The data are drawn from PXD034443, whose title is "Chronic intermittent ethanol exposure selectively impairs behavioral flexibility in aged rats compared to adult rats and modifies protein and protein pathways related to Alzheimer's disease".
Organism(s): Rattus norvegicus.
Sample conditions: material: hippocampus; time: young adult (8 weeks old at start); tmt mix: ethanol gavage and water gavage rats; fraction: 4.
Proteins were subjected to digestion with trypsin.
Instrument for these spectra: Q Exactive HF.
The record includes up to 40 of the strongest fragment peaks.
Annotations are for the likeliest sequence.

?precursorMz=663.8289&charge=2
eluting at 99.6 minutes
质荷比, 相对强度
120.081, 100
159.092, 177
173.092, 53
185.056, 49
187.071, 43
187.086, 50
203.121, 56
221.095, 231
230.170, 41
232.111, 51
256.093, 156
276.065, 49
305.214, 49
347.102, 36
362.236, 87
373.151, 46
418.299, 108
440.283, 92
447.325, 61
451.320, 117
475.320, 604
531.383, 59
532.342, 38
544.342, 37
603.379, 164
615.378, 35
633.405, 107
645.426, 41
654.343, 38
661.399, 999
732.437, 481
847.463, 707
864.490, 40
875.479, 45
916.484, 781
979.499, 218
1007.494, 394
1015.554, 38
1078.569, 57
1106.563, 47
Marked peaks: 221.095 y2 +MA, 362.236 b1 +(+304.21)-G, 475.320 b2 +L, 661.399 b3 +W, 732.437 b4 +A, 847.463 b5 +D, 1007.494 b6 +C(+57.02), 1106.563 b7 +V, 447.325 a2, 633.405 a3, 979.499 a6, 1078.569 a7, 187.071 internal-AD, 276.065 internal-DC(+57.02), 347.102 internal-ADC(+57.02), 373.151 internal-WAD, 159.092 imm. W, 305.214 tag ion
Candidates, best first:
1. (+304.21)-GLWADC(+57.02)VMA, 99%
Elemental formula: C52[13C]7H92N12[15N]2O16S2
Mass error: -0.0 ppm
Termini: one end was not made by the enzyme
Stretches of unproven order: M8-A9